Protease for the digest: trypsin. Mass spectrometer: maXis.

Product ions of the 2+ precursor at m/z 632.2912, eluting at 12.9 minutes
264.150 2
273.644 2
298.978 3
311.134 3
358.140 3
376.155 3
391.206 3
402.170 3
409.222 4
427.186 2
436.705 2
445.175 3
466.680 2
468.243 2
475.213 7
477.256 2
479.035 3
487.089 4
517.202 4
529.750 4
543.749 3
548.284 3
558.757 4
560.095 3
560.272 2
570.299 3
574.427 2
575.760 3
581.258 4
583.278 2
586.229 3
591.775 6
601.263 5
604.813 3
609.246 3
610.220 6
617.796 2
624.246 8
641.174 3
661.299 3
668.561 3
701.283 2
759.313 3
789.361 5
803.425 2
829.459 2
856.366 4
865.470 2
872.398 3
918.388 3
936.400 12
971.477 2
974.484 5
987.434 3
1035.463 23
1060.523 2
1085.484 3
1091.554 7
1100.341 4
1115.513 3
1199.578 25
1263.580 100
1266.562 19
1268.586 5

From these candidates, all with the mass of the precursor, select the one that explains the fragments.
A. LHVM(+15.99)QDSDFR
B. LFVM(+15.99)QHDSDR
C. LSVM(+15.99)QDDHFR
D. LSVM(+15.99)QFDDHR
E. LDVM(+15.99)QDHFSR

The answer is E. Compare the matched b and y ions: 1 for A, 1 for B, 1 for C, 1 for D and 7 for E.

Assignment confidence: 99%
Fragment assignments: 391.206 y(3)-H2O | 409.222 y(3) | 475.213 b(4) | 543.749 y(9)-CH4SO++ | 575.760 y(9)++ | 661.299 y(5) | 701.283 b(6)-NH3 | 789.361 y(6) | 872.398 y(7)-CH4SO | 918.388 y(7)-H2O | 936.400 y(7) | 1035.463 y(8) | 1263.580 p